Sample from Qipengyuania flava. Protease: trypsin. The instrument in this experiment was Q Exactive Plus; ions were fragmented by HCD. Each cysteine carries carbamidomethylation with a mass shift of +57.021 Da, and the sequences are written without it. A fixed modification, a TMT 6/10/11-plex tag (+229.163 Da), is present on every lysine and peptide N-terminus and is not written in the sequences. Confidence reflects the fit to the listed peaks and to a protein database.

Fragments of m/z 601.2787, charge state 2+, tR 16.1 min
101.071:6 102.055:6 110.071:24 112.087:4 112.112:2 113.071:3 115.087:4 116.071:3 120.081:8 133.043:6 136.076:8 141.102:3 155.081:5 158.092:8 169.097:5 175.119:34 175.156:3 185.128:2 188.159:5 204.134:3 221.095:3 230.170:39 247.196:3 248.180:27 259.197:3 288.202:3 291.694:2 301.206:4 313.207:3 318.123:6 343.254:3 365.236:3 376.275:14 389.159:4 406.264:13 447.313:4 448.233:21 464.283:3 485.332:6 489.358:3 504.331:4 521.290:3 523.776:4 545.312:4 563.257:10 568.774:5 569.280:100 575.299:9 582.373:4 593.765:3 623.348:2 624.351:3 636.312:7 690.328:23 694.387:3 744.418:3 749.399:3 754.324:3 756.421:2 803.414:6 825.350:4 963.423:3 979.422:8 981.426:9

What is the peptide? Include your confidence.
#1 M[Oxidation]FDDLCR, 98%

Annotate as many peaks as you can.
R-NH3 immonium 112.087
F immonium 120.081
C(cam) immonium 133.043
y1-NH3+ 158.092
y1+ 175.119
cleaved tag 230.170
y2-NH3+ 318.123
y3+ 448.233
y4+ 563.257
parent-CH4SO++ 569.280
b3-CH4SO+ 575.299
b4-CH4SO+ 690.328
b4+ 754.324
b5-CH4SO+ 803.414
y6+ 825.350

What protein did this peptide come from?
Class I SAM-dependent methyltransferase (D0Y83_01340, A0A5P6N813), residues 123 to 129.

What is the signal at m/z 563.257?
The signal at m/z 563.257 corresponds to y4+, namely the last 4 residues (DLCR), charge 1+.